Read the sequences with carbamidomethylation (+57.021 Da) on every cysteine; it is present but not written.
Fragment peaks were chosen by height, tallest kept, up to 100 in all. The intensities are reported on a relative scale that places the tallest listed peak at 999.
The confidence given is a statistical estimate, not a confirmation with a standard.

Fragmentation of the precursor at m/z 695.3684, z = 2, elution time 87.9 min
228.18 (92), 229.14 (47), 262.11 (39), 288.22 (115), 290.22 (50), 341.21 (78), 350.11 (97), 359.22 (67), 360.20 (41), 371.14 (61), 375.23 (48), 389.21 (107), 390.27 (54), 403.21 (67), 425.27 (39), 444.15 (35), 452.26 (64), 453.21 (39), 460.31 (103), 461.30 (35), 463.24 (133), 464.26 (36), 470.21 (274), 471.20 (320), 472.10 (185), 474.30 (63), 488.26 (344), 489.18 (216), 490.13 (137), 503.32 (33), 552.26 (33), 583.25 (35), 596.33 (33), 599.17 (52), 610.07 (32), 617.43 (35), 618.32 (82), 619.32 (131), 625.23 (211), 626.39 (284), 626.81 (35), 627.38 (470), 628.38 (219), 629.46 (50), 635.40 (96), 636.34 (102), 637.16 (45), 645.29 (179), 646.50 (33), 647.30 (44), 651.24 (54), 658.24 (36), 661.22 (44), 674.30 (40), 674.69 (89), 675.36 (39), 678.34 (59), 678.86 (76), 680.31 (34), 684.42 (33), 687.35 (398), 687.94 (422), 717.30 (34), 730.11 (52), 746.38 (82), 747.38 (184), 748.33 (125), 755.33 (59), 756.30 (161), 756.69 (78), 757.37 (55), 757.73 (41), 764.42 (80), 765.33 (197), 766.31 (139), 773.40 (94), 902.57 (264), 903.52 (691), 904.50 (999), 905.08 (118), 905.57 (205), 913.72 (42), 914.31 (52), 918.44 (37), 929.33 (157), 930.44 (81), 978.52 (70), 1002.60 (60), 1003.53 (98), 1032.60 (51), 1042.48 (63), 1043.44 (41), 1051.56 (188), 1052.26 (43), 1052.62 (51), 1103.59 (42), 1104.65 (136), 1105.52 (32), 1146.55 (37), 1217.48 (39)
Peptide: TGETVFEPGLLAR [secure]
Calculated monoisotopic mass: 1388.7300 Da | Protein match: Mg-protoporphyrin IX chelatase (AB1Y20_000090, A0AB34K4W5) | Species: Prymnesium parvum | Precursor neutral mass: 1388.722 Da | Order not shown by the fragments: T1-E3, P8-G9, L11-R13
Peak assignments:
- y2-H2O, 228.18
- b3, 288.22
- y3-H2O, 341.21
- y3, 359.22
- b4-H2O, 371.14
- b4, 389.21
- a5, 460.31
- b5-H2O, 470.21
- b5, 488.26
- b6-H2O, 617.43
- y6, 626.39
- b6, 635.40
- precursor-NH3++, 687.35
- b7-H2O, 746.38
- y7, 755.33
- b7, 764.42
- y8, 902.57
- b9, 918.44
- a10, 1003.53

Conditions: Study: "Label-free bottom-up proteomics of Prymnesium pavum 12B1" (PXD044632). Source species: Prymnesium parvum. The sample: strain: 12B1; material: lyophilized cell pellet; extract: tryptic peptides (urea/SDS lysate). Digested with trypsin. Instrument = Orbitrap Fusion; fragmentation = CID. Low-resolution MS/MS; allow 0.5 m/z on fragment masses.